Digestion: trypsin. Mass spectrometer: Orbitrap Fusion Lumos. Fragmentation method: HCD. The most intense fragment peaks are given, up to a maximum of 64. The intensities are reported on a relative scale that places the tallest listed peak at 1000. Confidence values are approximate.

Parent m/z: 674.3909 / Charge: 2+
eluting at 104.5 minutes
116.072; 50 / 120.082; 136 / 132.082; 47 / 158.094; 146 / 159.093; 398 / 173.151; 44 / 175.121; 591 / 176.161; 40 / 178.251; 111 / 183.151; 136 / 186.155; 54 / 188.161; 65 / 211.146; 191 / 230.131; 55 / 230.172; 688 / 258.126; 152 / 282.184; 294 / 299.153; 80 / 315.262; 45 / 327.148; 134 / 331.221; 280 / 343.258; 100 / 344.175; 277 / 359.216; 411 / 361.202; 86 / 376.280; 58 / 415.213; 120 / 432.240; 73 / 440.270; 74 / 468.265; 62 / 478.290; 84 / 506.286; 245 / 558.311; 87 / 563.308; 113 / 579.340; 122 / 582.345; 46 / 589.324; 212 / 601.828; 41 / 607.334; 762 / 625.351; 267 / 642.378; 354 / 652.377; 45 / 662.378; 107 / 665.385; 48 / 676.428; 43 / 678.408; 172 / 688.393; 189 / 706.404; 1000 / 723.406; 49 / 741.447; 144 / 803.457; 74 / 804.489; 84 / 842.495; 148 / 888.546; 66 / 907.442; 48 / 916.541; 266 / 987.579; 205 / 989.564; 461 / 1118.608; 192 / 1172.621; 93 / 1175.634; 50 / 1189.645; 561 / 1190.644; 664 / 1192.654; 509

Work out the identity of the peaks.
120.082 F immonium | 158.094 y1-NH3 | 159.093 W immonium | 175.121 y1 | 183.151 internal-PL-CO | 211.146 internal-PL | 230.131 internal-AW-CO | 230.172 whole tag | 258.126 internal-AW | 282.184 internal-PLA | 331.221 a1 | 344.175 y2-NH3 | 359.216 b1 | 361.202 y2 | 415.213 y3-NH3 | 432.240 y3 | 468.265 internal-PLAW | 478.290 a2 | 506.286 b2 | 579.340 a3 | 589.324 b3-H2O | 607.334 b3 | 625.351 y5-NH3 | 642.378 y5 | 665.385 precursor-H2O^2 | 678.408 a4 | 688.393 b4-H2O | 706.404 b4 | 741.447 y6 | 803.457 b5 | 842.495 y7 | 888.546 a6 | 916.541 b6 | 987.579 b7 | 989.564 y8

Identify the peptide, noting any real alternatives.
1. [TMT6plex]-EFTVPLAWR (0.99)

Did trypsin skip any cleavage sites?
Zero.

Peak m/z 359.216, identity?
That peak, m/z 359.216, is b1: the first residue (E), charge 1+.

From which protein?
Glycogen synthase (glgA, B8G1G3), residues 60 to 68.

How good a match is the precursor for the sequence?
The deviation from the calculated m/z of 674.3848 is +9.1 ppm.